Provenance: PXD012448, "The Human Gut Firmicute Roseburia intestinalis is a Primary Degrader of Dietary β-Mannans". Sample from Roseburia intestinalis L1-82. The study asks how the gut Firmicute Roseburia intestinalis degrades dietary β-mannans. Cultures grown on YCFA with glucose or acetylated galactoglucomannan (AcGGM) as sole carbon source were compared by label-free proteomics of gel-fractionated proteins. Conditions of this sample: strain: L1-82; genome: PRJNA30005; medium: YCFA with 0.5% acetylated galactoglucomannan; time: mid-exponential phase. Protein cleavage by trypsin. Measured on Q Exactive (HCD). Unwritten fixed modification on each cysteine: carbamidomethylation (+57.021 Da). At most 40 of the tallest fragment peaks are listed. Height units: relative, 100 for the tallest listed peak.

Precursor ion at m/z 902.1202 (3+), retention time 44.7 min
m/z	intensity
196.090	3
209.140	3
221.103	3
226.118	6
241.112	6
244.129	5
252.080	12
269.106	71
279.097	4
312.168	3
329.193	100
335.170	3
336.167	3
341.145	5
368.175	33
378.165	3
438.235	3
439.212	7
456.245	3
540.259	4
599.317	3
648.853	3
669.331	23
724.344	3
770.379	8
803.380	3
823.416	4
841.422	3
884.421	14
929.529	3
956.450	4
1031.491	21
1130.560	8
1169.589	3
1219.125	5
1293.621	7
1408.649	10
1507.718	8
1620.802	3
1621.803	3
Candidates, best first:
#1 MHVATTTVDKLVDYVFNTPQDPGR	0.99
PTMs: none | Molecular formula: C119H186N32O38S | Mass error: +2.3 ppm | Intensity explained: 90% | Backbone bonds with an ion: 16 of 23 | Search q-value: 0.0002
Peak labels: 329.193 is y3 | 669.331 is y6 | 335.170 is y6++ | 770.379 is y7 | 884.421 is y8 | 1031.491 is y9 | 1130.560 is y10 | 1293.621 is y11 | 1408.649 is y12 | 1507.718 is y13 | 1620.802 is y14 | 269.106 is b2 | 368.175 is b3 | 439.212 is b4 | 540.259 is b5 | 841.422 is b8 | 956.450 is b9 | 599.317 is b11++ | 648.853 is b12++ | 312.168 is y3-NH3 | 724.344 is b7-H2O | 823.416 is b8-H2O | 241.112 is a2 | 226.118 is int PQ | 244.129 is int DK | 279.097 is int DY | 341.145 is int PQD | 378.165 is int VDY | 1621.803 is y14 isotope